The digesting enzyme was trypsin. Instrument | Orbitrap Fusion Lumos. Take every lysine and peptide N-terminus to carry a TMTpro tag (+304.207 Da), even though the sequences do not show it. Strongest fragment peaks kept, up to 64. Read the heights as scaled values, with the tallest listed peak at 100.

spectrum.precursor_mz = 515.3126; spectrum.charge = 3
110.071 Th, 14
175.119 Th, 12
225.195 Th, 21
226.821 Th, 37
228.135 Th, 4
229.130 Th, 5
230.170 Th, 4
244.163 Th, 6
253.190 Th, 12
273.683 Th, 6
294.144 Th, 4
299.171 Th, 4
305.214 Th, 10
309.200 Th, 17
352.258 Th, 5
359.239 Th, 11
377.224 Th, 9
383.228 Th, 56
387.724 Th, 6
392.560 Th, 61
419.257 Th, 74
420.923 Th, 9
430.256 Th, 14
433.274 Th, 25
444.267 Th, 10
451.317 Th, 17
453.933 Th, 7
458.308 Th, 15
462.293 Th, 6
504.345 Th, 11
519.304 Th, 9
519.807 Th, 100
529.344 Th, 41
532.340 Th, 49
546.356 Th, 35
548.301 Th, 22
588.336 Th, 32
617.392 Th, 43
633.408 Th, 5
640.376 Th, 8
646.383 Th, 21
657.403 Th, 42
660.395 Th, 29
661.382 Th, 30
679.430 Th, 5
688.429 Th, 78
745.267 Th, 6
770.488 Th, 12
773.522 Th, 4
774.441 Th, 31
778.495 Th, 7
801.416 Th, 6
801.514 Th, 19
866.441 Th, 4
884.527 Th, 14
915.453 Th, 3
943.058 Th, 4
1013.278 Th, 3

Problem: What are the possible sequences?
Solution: NLQNLQAVLAR
Conf.: 0.99

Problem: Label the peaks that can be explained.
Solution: 419.257 is b(1), 532.340 is b(2), 657.403 is y(6), 529.344 is y(5), 774.441 is b(4), 660.395 is b(3), 458.308 is y(4), 884.527 is y(8), 770.488 is y(7), 175.119 is y(1), 359.239 is y(3), 504.345 is a(2), 305.214 is intact tag, 640.376 is y(6)-NH3, 229.130 is y(2)-NH3, 299.171 is QAV internal

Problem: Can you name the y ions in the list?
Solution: y1, y3, y4, y5, y6, y7 and y8.

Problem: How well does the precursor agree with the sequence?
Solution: Since the calculated m/z is 515.3128, the error works out to -0.4 ppm.

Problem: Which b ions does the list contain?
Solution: b1, b2, b3 and b4.

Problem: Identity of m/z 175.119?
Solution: It is y(1) at m/z 175.119: the last residue (R), charge 1+.